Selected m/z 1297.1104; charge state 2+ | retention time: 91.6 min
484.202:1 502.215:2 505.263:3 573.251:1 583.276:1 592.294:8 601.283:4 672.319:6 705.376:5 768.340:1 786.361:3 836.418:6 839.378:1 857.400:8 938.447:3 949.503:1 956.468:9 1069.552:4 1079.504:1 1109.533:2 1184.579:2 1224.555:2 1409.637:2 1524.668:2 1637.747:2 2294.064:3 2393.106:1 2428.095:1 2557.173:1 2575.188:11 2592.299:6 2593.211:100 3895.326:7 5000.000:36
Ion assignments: y5+ at 505.263 | y6+ at 592.294 | y7+ at 705.376 | y8+ at 836.418 | y9+ at 949.503 | y10+ at 1109.533 | y11+ at 1224.555 | y13+ at 1409.637 | y14+ at 1524.668 | y15+ at 1637.747 | y22+ at 2294.064 | b5+ at 502.215 | b6+ at 601.283 | b7+ at 672.319 | b8+ at 786.361 | b9+ at 857.400 | b10+ at 956.468 | b11+ at 1069.552 | b12+ at 1184.579 | b5-H2O+ at 484.202 | b6-H2O+ at 583.276 | precursor+ at 2593.211
Possible identities: {"AEVSDVANAVLDNADC[Carbamidomethyl]IMLSGETAK": "99%"}
Mods: carbamidomethylation on C16; Calculated monoisotopic mass: 2592.2047 Da; Mass error: +0.6 ppm; Bond coverage: 16 of 24

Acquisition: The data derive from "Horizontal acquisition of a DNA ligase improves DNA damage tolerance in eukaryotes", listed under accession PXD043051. Sample source (organism): Adineta vaga. Digestion of the proteins employed trypsin. Instrument: timsTOF Pro.